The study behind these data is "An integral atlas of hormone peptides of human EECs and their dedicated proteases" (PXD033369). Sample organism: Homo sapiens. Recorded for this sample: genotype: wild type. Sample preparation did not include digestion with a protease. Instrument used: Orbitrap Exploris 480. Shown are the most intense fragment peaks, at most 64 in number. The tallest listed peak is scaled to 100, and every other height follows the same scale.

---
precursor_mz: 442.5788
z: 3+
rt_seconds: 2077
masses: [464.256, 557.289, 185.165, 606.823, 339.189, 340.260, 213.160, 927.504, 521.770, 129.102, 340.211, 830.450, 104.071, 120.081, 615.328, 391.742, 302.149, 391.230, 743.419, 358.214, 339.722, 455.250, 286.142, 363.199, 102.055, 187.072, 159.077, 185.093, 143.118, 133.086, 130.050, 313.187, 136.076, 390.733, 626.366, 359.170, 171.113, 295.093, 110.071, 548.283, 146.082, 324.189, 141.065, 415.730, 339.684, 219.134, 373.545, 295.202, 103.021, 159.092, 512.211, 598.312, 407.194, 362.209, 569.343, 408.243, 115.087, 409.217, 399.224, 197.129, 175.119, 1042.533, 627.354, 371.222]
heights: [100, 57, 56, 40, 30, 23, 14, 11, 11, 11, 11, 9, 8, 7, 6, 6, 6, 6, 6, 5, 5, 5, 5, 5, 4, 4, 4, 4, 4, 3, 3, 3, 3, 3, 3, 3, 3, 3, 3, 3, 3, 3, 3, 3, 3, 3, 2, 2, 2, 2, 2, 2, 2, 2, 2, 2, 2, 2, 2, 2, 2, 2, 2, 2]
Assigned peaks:
302.149 → y2
359.170 → y3
615.328 → y5
743.419 → y6
830.450 → y7
415.730 → y7^2+
927.504 → y8
464.256 → y8^2+
1042.533 → y9
521.770 → y9^2+
557.289 → y10^2+
606.823 → y11^2+
213.160 → b2
399.224 → b4
455.250 → y8-H2O^2+
548.283 → y10-H2O^2+
598.312 → y11-NH3^2+
185.165 → a2
143.118 → VA-CO internal
159.077 → AD-CO internal
171.113 → VA internal
185.093 → PS internal
187.072 → AD internal
286.142 → VAD internal
313.187 → PSK internal
569.343 → PSKKQ internal
626.366 → PSKKQG internal
159.092 → imm. W
Best hit: LVADPSKKQGPW
Match confidence: 0.99
Explained intensity: 67%
Species: Homo sapiens
Neutral mass: 1324.715 Da